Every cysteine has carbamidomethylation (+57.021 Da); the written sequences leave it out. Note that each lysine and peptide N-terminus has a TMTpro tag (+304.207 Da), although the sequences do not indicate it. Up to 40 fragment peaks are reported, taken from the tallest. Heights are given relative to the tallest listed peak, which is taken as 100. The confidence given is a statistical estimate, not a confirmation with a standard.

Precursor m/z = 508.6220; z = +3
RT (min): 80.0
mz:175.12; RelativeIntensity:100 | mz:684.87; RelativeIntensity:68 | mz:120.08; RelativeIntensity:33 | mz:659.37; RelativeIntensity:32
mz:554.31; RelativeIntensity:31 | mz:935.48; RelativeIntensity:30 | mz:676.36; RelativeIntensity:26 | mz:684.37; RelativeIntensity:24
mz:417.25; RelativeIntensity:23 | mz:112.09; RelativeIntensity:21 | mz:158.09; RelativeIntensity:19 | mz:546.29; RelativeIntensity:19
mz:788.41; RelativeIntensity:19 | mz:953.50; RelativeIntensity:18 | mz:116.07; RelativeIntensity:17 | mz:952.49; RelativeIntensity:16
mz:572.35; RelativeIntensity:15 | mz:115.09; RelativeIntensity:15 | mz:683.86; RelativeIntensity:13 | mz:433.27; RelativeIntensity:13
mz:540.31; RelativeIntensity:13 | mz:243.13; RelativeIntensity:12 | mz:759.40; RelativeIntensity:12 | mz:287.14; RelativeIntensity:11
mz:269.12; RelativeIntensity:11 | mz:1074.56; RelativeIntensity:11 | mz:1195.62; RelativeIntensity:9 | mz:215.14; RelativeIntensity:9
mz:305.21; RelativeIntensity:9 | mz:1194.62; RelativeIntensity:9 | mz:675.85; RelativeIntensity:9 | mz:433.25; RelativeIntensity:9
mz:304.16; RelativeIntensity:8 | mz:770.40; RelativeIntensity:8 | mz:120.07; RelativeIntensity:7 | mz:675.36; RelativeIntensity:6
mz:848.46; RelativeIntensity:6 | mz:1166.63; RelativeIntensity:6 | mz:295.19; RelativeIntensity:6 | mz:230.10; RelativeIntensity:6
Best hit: QRFELEIER (confidence 99%)
Modifications: only the fixed ones; Calculated mass: 1522.8428 Da; Precursor mass error: +0.9 ppm; Explained intensity: 61%; Organism: Homo sapiens; Residues the ladder does not order: none
What each peak is: 175.12 y1, 304.16 y2, 417.25 y3, 546.29 y4, 659.37 y5, 788.41 y6, 935.48 y7, 433.27 b1, 295.19 b2++, 433.25 b4++, 554.31 b6++, 158.09 y1-NH3, 287.14 y2-NH3, 770.40 y6-H2O, 1074.56 y8-NH3, 572.35 b2-NH3, 848.46 b4-NH3, 215.14 int EL-CO, 243.13 int EL, 112.09 imm R-NH3, 120.08 imm F, 305.21 whole tag

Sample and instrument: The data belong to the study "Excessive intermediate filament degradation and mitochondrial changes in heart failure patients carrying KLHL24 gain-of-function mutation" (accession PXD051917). The sample was sourced from Homo sapiens. Protein cleavage by trypsin. MS2 spectra: HCD, acquired on Orbitrap Exploris 480.